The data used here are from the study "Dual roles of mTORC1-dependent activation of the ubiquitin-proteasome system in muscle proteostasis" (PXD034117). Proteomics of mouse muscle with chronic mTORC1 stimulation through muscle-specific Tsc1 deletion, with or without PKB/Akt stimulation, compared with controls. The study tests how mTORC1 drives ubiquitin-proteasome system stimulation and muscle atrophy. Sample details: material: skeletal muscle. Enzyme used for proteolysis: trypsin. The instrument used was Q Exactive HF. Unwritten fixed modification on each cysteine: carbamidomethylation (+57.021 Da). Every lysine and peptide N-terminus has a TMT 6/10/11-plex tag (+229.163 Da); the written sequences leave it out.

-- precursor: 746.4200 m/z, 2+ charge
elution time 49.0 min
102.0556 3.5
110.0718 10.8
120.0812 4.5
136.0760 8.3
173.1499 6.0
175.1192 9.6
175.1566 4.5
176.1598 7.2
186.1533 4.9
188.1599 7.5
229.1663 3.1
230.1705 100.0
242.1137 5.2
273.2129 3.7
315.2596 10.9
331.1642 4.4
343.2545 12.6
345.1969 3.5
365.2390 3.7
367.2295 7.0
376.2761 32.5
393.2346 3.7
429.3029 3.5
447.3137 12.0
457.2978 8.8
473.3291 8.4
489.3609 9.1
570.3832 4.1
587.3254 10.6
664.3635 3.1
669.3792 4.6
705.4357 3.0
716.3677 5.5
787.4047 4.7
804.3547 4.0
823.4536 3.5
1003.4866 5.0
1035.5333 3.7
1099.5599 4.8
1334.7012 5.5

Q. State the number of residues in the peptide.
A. It has 9 residues.

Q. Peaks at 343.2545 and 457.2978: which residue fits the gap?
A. The gap equals 114.0433 and corresponds to asparagine (N), which has a residue mass of 114.0429.

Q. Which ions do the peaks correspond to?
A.
| m/z | ion |
|---|---|
| 120.08 | immonium F |
| 230.17 | intact tag |
| 315.26 | a1 |
| 343.25 | b1 |
| 376.28 | y1 |
| 429.30 | a2 |
| 447.31 | y2 |
| 457.30 | b2 |
| 669.38 | b4 |
| 823.45 | y5 |
| 1035.53 | y7 |

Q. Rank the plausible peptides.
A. LNPDFNDAK (0.99)

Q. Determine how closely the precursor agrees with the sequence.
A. The calculated m/z is 746.4140, so the error is +8.0 ppm.

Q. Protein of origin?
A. Protein arginine N-methyltransferase 9 (Prmt9, Q3U3W5), residues 130 to 138.

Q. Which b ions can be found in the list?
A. b1, b2 and b4.

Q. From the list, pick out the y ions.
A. y1, y2, y5 and y7.